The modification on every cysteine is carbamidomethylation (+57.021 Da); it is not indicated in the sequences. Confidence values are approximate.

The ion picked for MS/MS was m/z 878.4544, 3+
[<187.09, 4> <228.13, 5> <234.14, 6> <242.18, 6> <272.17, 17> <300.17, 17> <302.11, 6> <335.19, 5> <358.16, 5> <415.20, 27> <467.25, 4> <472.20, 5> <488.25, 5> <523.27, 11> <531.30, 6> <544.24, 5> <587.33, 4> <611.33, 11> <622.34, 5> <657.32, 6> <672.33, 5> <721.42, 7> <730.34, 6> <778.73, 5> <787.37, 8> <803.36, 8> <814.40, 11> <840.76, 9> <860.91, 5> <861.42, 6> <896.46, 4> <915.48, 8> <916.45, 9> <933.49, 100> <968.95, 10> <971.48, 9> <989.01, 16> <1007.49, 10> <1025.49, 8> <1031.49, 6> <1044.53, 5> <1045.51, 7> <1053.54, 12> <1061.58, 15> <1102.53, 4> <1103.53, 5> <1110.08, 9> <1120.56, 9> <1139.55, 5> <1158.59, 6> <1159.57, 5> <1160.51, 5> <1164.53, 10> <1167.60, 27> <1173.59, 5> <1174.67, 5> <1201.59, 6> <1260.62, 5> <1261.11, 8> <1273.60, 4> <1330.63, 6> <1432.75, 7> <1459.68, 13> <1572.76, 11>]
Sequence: IWDLEGKEMVEELKPDVVSTTSK (prob. 0.99)
PTMs: none
Formula: C116H189N27O40S
Calculated monoisotopic mass: 2632.3306 Da
Precursor mass error: +4.1 ppm
Explained intensity: 73%
Bonds covered: 18 of 22
Source protein: Small ribosomal subunit protein RACK1 (100117752, A0A7M7QRJ8)
Taxon: Nasonia vitripennis
Measured neutral mass: 2632.341 Da
Order not fixed by the main ion series: G6-K7, P15-D16, S19-T20, S22-K23
Annotation: 234.14 [y2 +SK], 335.19 [y3 +T], 523.27 [y5 +ST], 622.34 [y6 +V], 721.42 [y7 +V], 933.49 [y9 +PD], 467.25 [y9++], 1061.58 [y10 +K], 531.30 [y10++], 1174.67 [y11 +L], 1432.75 [y13 +EE], 896.46 [y16++ +EMV], 989.01 [y18++ +GK], 1053.54 [y19++ +E], 1110.08 [y20++ +L], 1167.60 [y21++ +D], 778.73 [y21+++], 1260.62 [y22++ +W], 840.76 [y22+++], 300.17 [b2 +IW], 415.20 [b3 +D], 657.32 [b5 +LE], 971.48 [b8 +GKE], 1102.53 [b9 +M], 1201.59 [b10 +V], 1330.63 [b11 +E], 1459.68 [b12 +E], 730.34 [b12++], 1572.76 [b13 +L], 915.48 [y9-H2O], 916.45 [y9-NH3], 1044.53 [y19-H2O++], 1158.59 [y21-H2O++], 272.17 [a2], 242.18 [internal-LK], 302.11 [internal-WD], 358.16 [internal-DLE], 488.25 [internal-KEMV], 544.24 [internal-WDLE], 1103.53 [b9 isotope]

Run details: The material is from Nasonia vitripennis. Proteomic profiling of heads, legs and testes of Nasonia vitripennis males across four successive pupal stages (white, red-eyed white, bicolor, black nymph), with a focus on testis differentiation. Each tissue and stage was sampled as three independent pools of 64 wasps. The protease used was trypsin. The instrument in this experiment was Q Exactive HF.